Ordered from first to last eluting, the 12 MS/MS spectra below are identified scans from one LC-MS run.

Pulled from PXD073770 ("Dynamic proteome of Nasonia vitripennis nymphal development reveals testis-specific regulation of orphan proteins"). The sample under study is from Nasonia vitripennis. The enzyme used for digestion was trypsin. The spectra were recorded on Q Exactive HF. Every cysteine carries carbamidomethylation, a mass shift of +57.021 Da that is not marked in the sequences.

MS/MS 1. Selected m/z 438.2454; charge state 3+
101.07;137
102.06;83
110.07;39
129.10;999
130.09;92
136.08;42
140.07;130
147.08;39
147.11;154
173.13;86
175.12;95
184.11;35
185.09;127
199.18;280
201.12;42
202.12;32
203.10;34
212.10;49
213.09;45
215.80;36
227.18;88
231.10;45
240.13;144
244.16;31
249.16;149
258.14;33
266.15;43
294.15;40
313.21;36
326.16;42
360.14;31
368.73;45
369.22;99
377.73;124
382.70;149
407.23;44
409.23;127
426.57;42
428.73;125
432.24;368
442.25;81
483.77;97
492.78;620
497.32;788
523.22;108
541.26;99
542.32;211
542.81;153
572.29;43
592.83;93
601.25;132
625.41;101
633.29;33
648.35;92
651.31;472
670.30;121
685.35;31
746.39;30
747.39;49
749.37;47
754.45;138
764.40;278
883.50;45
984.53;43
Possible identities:
1. QTVTEEKPRPK 0.99
Mods: none
Calculated mass: 1311.7147 Da
Cleavages seen: 9 of 10
Fragment matches: y1 147.11 | y2 244.16 | y4 497.32 | y4++ 249.16 | y5 625.41 | y5++ 313.21 | y6 754.45 | y6++ 377.73 | y7 883.50 | y7++ 442.25 | y8 984.53 | y8++ 492.78 | y9++ 542.32 | y10++ 592.83 | y1-H2O 129.10 | y1-NH3 130.09 | y6-H2O++ 368.73 | y8-H2O++ 483.77 | b2-H2O 212.10 | b2-NH3 213.09 | b5-H2O 541.26 | b6-H2O 670.30 | a1 101.07 | a2 202.12 | parent-H2O+++ 432.24 | int. TV-CO 173.13 | int. TV 201.12 | int. TE-CO 203.10 | int. TE 231.10 | int. EK-H2O 240.13 | int. EK 258.14 | int. TEE 360.14 | Imm-E 102.06

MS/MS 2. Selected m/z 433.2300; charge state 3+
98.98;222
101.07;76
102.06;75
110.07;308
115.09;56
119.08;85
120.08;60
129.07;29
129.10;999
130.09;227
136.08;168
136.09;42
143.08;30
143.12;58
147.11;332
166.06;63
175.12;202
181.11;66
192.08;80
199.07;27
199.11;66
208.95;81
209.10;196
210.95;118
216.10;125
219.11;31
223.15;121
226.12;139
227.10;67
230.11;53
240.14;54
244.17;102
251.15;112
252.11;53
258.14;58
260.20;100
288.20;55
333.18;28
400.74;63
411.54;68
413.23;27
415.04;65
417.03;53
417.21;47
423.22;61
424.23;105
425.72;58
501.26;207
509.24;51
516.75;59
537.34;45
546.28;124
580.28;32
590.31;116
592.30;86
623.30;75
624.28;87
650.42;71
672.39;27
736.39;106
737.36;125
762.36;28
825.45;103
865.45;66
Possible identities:
1. TQDKPQVPQEK 0.90
Mods: none
Calculated mass: 1296.6674 Da
Cleavages seen: 4 of 10
Fragment matches: y1 147.11 | y4 501.26 | y7 825.45 | y7++ 413.23 | b2 230.11 | y1-H2O 129.10 | y1-NH3 130.09 | y2-H2O 258.14 | y10-NH3++ 590.31 | Imm-Q 101.07 | Imm-E 102.06

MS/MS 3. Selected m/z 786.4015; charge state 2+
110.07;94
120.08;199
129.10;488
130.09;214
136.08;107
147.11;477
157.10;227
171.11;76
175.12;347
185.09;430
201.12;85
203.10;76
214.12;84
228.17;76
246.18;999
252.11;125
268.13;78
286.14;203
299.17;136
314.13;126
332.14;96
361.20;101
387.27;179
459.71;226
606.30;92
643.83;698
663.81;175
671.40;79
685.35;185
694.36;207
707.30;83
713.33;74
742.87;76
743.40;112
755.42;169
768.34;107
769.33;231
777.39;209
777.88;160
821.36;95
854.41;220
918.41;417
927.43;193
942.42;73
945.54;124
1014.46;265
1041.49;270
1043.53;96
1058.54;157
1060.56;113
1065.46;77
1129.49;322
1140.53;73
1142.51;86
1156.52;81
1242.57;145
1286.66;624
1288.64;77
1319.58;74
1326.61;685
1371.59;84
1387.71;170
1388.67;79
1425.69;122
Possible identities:
1. SPTPEDSLREVDVK 0.99
Mods: none
Calculated mass: 1570.7839 Da
Cleavages seen: 7 of 13
Fragment matches: y1 147.11 | y2 246.18 | y3 361.20 | y8 945.54 | y9 1060.56 | y11 1286.66 | y11++ 643.83 | y12 1387.71 | y12++ 694.36 | b2 185.09 | b3 286.14 | b11++ 606.30 | b12 1326.61 | b12++ 663.81 | b13 1425.69 | y1-H2O 129.10 | y1-NH3 130.09 | y2-H2O 228.17 | y9-NH3 1043.53 | y12-H2O++ 685.35 | b3-H2O 268.13 | a2 157.10 | parent-H2O++ 777.39 | parent-NH3++ 777.88
Likely co-fragmented peptide: TTELDSGTYTCVAR (2+, m/z 787.36): y1 175.12 | b3 332.14 | y8 927.43 | y9 1014.46 | y10 1129.49 | y11 1242.57

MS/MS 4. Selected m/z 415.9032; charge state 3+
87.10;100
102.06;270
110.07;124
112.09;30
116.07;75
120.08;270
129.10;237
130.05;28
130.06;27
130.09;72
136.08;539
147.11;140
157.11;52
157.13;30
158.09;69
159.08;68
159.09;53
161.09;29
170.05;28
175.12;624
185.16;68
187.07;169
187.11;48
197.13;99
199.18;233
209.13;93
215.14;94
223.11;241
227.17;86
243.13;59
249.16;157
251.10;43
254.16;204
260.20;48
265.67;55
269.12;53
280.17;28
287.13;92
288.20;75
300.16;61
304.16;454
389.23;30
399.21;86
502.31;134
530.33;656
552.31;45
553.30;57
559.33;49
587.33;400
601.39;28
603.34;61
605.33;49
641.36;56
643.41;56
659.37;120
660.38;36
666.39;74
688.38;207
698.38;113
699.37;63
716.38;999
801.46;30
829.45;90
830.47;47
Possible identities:
1. RPYLGEIIER 0.99
Mods: none
Calculated mass: 1244.6877 Da
Cleavages seen: 6 of 9
Fragment matches: y1 175.12 | y2 304.16 | y3++ 209.13 | y4 530.33 | y4++ 265.67 | y5 659.37 | b2 254.16 | b5 587.33 | b6 716.38 | b7 829.45 | y1-H2O 157.11 | y1-NH3 158.09 | y2-NH3 287.13 | y5-H2O 641.36 | y6-H2O 698.38 | y6-NH3 699.37 | b3-H2O 399.21 | a3 389.23 | a5 559.33 | a6 688.38 | a7 801.46 | int. GE-CO 159.08 | int. GE 187.07 | int. II-CO 199.18 | int. EI-CO 215.14 | int. II 227.17 | int. EI 243.13 | int. LGE 300.16 | Imm-E 102.06 | Imm-R-NH3 112.09 | Imm-Y 136.08

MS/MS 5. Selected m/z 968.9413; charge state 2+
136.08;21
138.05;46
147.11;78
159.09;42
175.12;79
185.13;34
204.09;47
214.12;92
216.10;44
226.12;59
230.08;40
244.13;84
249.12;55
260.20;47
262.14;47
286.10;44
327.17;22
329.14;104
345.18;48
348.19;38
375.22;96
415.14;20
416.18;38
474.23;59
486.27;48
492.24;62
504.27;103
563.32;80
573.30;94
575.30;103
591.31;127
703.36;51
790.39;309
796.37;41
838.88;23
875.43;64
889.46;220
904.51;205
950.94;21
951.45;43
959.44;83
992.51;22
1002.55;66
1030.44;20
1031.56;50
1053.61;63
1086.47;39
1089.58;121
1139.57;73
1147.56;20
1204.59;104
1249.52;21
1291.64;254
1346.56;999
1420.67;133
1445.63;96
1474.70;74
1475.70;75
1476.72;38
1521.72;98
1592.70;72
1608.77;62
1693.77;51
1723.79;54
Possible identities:
1. DKTFVPYTEACYEASR 0.90
Mods: only the fixed ones
Calculated mass: 1935.8673 Da
Cleavages seen: 7 of 15
Fragment matches: y1 175.12 | y9 1086.47 | y10 1249.52 | y11 1346.56 | y12 1445.63 | y13 1592.70 | y14 1693.77 | b2 244.13 | b3 345.18 | b4 492.24 | b5 591.31 | y14-NH3++ 838.88 | b2-H2O 226.12 | b3-H2O 327.17 | b4-H2O 474.23 | b5-H2O 573.30 | a5 563.32 | int. TFV 348.19 | Imm-Y 136.08

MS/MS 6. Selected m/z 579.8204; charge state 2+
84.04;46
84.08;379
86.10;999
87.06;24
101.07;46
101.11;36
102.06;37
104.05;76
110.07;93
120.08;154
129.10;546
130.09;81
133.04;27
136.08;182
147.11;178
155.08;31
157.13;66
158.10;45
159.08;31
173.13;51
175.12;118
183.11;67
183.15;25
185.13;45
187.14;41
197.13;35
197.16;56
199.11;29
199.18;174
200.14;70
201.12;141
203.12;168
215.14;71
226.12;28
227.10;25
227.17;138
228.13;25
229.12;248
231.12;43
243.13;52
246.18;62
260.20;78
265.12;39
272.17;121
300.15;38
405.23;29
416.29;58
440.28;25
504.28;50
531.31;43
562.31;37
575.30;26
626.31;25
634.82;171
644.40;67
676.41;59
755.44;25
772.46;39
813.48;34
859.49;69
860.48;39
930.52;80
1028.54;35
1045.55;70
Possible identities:
1. IDASQIDGIVK 0.99
Mods: none
Calculated mass: 1157.6292 Da
Cleavages seen: 9 of 10
Fragment matches: y1 147.11 | y2 246.18 | y4 416.29 | y5 531.31 | y6 644.40 | y7 772.46 | y8 859.49 | y9 930.52 | y10 1045.55 | b2 229.12 | b3 300.15 | y1-H2O 129.10 | y1-NH3 130.09 | a2 201.12 | Imm-Q-NH3 84.04 | Imm-K-NH3 84.08 | Imm-L/I 86.10 | Imm-Q 101.07 | Imm-K 101.11

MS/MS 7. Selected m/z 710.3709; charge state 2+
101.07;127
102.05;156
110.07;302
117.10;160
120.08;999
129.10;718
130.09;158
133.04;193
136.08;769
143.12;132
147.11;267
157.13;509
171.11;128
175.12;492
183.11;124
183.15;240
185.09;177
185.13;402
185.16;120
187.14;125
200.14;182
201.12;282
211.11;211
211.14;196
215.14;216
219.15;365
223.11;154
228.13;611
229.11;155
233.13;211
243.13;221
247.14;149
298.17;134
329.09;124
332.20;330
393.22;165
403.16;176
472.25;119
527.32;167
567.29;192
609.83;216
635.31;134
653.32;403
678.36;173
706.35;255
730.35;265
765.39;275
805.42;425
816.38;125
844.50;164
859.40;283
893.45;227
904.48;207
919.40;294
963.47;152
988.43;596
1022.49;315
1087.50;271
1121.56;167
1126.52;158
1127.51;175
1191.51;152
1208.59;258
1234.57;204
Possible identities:
1. LECLVVAYPEAR 0.98
Mods: only the fixed ones
Calculated mass: 1418.7228 Da
Cleavages seen: 8 of 11
Fragment matches: y1 175.12 | y4 472.25 | y5 635.31 | y6 706.35 | y7 805.42 | y8 904.48 | b2 243.13 | b3 403.16 | a2 215.14 | Imm-E 102.05 | Imm-C(cam) 133.04 | Imm-Y 136.08
Likely co-fragmented peptide: AIFVEEYYQTR (2+, m/z 709.85): b2 185.13 | b3 332.20 | y4 567.29 | y5 730.35 | y6 859.40 | y7 988.43 | y8 1087.50 | y9 1234.57

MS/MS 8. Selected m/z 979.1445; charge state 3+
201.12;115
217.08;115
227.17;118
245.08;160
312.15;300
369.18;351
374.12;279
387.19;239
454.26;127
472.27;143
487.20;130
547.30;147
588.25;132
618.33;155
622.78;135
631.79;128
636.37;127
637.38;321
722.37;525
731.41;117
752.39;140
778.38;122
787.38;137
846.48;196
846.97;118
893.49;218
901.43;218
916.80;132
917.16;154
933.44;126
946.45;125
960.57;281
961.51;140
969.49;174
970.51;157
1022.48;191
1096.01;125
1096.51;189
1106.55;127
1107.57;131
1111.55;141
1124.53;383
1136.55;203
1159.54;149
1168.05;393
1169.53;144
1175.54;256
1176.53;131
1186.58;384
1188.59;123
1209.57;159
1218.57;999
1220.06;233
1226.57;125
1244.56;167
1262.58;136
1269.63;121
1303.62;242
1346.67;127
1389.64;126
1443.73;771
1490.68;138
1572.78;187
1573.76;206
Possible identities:
1. ESIGITSGFNEVQAIVDHHHQNM(ox)EVK 0.90
Mods: oxidation on M23
Calculated mass: 2934.3930 Da
Cleavages seen: 12 of 25
Fragment matches: y7 901.43 | y9 1175.54 | y11 1389.64 | y13 1573.76 | y13++ 787.38 | y17++ 1022.48 | y18++ 1096.01 | y19++ 1124.53 | y20++ 1168.05 | y21++ 1218.57 | y23++ 1303.62 | b2 217.08 | b4 387.19 | y9-CH4SO 1111.55 | y10-CH4SO 1226.57 | y13-H2O++ 778.38 | y20-NH3++ 1159.54 | y21-CH4SO++ 1186.58 | y21-H2O++ 1209.57 | b3-H2O 312.15 | b4-H2O 369.18 | y18++ 13C 1096.51

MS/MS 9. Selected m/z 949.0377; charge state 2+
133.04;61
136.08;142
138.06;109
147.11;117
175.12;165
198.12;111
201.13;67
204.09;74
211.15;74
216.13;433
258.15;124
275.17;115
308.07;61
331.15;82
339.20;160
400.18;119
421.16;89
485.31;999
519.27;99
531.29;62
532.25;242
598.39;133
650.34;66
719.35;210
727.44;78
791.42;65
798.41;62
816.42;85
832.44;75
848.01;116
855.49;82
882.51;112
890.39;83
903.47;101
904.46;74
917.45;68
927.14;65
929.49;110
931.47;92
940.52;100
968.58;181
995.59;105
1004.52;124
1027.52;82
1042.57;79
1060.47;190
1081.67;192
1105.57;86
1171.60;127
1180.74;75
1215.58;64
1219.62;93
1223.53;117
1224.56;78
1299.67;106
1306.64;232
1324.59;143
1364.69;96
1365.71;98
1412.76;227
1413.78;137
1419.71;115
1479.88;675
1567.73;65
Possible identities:
1. SDSKPTTVLLQEIPLQK 0.99
Mods: none
Calculated mass: 1896.0568 Da
Cleavages seen: 11 of 16
Fragment matches: y1 147.11 | y2 275.17 | y4 485.31 | y5 598.39 | y6 727.44 | y7 855.49 | y8 968.58 | y9 1081.67 | y10 1180.74 | y13 1479.88 | y15++ 848.01 | b8 816.42 | b9 929.49 | b10 1042.57 | b12 1299.67 | b12++ 650.34 | b13 1412.76 | y2-NH3 258.15 | b4-H2O 400.18 | b8-H2O 798.41 | parent-NH3++ 940.52 | int. SK-H2O 198.12 | int. TV 201.13 | int. IP 211.15 | int. SK 216.13 | int. PLQ 339.20

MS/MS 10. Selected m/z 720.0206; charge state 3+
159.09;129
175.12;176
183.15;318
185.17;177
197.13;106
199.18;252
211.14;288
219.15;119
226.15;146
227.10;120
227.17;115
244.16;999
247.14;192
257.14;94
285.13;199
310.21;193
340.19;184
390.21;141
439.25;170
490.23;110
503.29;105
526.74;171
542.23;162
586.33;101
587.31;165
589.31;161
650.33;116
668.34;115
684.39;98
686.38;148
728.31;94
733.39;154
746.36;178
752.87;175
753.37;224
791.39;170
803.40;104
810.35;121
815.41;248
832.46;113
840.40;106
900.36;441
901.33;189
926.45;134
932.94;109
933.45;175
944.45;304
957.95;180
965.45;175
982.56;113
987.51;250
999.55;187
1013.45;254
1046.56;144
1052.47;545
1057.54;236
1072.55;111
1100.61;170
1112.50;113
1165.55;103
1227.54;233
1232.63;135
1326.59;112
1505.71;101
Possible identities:
1. HFEQWGDIVDVVVM(ox)KDPK 0.90
Mods: oxidation on M14
Calculated mass: 2157.0565 Da
Cleavages seen: 10 of 17
Fragment matches: y2 244.16 | y6 733.39 | y7 832.46 | y9 1046.56 | b2 285.13 | b4 542.23 | b5 728.31 | b7 900.36 | b8 1013.45 | b9 1112.50 | b10 1227.54 | b11 1326.59 | b16++ 957.95 | y2-H2O 226.15 | a2 257.14 | int. VM(ox)KD 490.23 | Imm-W 159.09
Likely co-fragmented peptide: IVPIVEPEILPDGDHDLQR (3+, m/z 719.05): y1 175.12 | b3 310.21 | y5 668.34 | y9 1052.47 | y10 1165.55

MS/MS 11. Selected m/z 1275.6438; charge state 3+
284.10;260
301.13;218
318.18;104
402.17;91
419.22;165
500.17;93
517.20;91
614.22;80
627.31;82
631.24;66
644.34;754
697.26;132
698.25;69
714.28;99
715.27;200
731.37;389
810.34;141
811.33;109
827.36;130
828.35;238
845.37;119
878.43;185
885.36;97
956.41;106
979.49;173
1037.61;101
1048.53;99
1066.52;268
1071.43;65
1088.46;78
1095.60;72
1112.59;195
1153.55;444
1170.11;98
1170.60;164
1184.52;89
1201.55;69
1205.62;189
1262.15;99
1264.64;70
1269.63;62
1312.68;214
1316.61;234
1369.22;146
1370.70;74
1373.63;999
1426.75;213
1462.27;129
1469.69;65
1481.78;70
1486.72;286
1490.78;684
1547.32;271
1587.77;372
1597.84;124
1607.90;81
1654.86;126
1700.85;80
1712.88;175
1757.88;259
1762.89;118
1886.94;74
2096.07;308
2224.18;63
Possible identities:
1. WNTDNTLGADITLADKPLQGLTIGYSSTFSPQTGNK 0.99
Mods: none
Calculated mass: 3823.8905 Da
Cleavages seen: 29 of 35
Fragment matches: y3 318.18 | y4 419.22 | y6 644.34 | y7 731.37 | y8 878.43 | y9 979.49 | y10 1066.52 | y11 1153.55 | y12 1316.61 | y13 1373.63 | y15 1587.77 | y16 1700.85 | y17 1757.88 | y20 2096.07 | y20++ 1048.53 | y21 2224.18 | y21++ 1112.59 | y23++ 1205.62 | y24++ 1262.15 | y25++ 1312.68 | y26++ 1369.22 | y27++ 1426.75 | y28++ 1462.27 | y29++ 1490.78 | y30++ 1547.32 | y31++ 1597.84 | y32++ 1654.86 | y34++ 1762.89 | b2 301.13 | b3 402.17 | b4 517.20 | b5 631.24 | b7 845.37 | b10 1088.46 | b11 1201.55 | b14 1486.72 | b22++ 1170.11 | y6-NH3 627.31 | y29-H2O++ 1481.78 | b2-NH3 284.10 | b4-NH3 500.17 | b5-NH3 614.22 | b6-H2O 714.28 | b6-NH3 715.27 | b7-H2O 827.36 | b7-NH3 828.35 | b8-NH3 885.36 | b9-NH3 956.41 | b10-NH3 1071.43 | b11-NH3 1184.52 | b14-NH3 1469.69 | parent-H2O+++ 1269.63

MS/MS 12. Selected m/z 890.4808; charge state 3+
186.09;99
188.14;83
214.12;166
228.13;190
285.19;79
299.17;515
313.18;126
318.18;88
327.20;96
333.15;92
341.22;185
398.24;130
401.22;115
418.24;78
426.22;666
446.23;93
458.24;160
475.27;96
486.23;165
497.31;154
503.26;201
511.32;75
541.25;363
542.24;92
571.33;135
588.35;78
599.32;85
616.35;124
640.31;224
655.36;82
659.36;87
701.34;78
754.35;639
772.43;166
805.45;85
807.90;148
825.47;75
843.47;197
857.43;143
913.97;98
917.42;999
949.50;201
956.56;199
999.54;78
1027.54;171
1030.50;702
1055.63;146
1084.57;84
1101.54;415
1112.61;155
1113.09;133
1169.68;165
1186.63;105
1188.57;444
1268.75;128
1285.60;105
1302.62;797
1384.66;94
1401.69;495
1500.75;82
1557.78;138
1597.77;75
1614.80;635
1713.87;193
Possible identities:
1. IGQFGLGVALVGGVVNSALYNVDGGHR 0.99
Mods: none
Calculated mass: 2668.4085 Da
Cleavages seen: 20 of 26
Fragment matches: y4 426.22 | y5 541.25 | y6 640.31 | y7 754.35 | y8 917.42 | y9 1030.50 | y10 1101.54 | y11 1188.57 | y12 1302.62 | y13 1401.69 | y13++ 701.34 | y14 1500.75 | y15 1557.78 | y16 1614.80 | y16++ 807.90 | y17 1713.87 | y17++ 857.43 | y18++ 913.97 | y19++ 949.50 | y21++ 1027.54 | y23++ 1112.61 | b3 299.17 | b5 503.26 | b6 616.35 | b8 772.43 | b9 843.47 | b10 956.56 | b11 1055.63 | b13 1169.68 | b14 1268.75 | y12-NH3 1285.60 | y13-NH3 1384.66 | y16-NH3 1597.77 | b5-NH3 486.23 | b6-NH3 599.32 | b7-H2O 655.36 | b9-H2O 825.47 | a5 475.27 | a6 588.35 | int. GQ 186.09 | int. VN 214.12 | int. GLG 228.13 | int. VVN 313.18 | int. FGL 318.18 | int. GLGV 327.20 | int. GQF 333.15 | int. LGVA 341.22